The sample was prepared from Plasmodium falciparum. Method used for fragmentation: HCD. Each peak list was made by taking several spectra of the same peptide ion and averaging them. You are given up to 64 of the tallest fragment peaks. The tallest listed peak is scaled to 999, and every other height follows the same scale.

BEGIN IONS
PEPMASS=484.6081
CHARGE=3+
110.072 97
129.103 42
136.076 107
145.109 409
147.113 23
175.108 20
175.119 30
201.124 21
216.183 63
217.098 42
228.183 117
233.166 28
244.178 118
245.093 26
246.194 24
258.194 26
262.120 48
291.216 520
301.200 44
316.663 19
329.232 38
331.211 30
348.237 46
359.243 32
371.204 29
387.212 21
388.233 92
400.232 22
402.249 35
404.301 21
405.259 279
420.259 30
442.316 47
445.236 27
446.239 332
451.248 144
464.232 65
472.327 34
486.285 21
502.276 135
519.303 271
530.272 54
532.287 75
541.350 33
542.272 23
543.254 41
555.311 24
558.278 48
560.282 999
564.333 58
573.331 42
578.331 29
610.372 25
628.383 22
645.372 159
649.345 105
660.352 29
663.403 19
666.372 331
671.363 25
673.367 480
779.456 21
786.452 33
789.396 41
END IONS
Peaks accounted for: 291.216 [y1], 405.259 [y2], 519.303 [y3], 666.372 [y4], 779.456 [y5], 244.178 [b1], 331.211 [b2], 446.239 [b3], 560.282 [b4], 673.367 [b5], 786.452 [b6], 388.233 [y2-NH3], 502.276 [y3-NH3], 649.345 [y4-NH3], 542.272 [b4-H2O], 543.254 [b4-NH3], 216.183 [a1], 532.287 [a4], 645.372 [a5], 262.120 [internal-FN], 145.109 [tag ion]
Candidate sequences: {"(+144.10)-VSDNLIFNNK(+144.10)": "99%"}
PTMs: an iTRAQ 4-plex tag on the N-terminus and an iTRAQ 4-plex tag on K10 | Calculated mass: 1450.8024 Da | Order not shown by the fragments: none